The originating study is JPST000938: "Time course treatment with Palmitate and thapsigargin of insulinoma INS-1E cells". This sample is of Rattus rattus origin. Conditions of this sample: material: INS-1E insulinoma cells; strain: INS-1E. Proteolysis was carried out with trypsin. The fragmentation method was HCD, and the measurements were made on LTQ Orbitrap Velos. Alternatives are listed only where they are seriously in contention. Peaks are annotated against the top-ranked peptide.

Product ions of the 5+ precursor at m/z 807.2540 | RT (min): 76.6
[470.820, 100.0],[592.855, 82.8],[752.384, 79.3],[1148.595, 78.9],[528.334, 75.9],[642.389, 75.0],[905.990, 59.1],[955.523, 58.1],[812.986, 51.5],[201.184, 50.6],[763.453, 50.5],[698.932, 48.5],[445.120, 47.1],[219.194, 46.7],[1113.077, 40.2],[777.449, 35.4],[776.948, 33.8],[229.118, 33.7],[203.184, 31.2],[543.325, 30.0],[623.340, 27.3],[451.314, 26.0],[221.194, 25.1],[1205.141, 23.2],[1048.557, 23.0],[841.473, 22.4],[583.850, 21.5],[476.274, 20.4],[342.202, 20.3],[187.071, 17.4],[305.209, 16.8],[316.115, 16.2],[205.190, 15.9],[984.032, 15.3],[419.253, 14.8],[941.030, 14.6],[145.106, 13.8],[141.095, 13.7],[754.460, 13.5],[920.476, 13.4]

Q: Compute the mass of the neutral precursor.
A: It is 4031.234 Da, since (m/z − 1.00728) × 5 gives that value.

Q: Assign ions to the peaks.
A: internal GE at 187.071, internal EV at 229.118, intact tag at 305.209, internal GEE at 316.115, internal IVE at 342.202, b1 at 419.253, y1 at 451.314, y3(2+) at 470.820, b2 at 476.274, y5-NH3(2+) at 583.850, b3 at 623.340, b4 at 752.384, b9(2+) at 776.948, b9(2+)+i at 777.449, b10(2+) at 841.473, b11(2+) at 905.990, b6 at 920.476, b12(2+) at 955.523, b13(2+) at 984.032, b14(2+) at 1048.557, b15(2+) at 1113.077, b16(2+) at 1148.595, b17(2+) at 1205.141

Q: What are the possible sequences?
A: (+304.21)-NGFEPASLK(+304.21)EEVGEEAIVELVENGK(+304.21)K(+304.21)
Assignment confidence: secure, 99%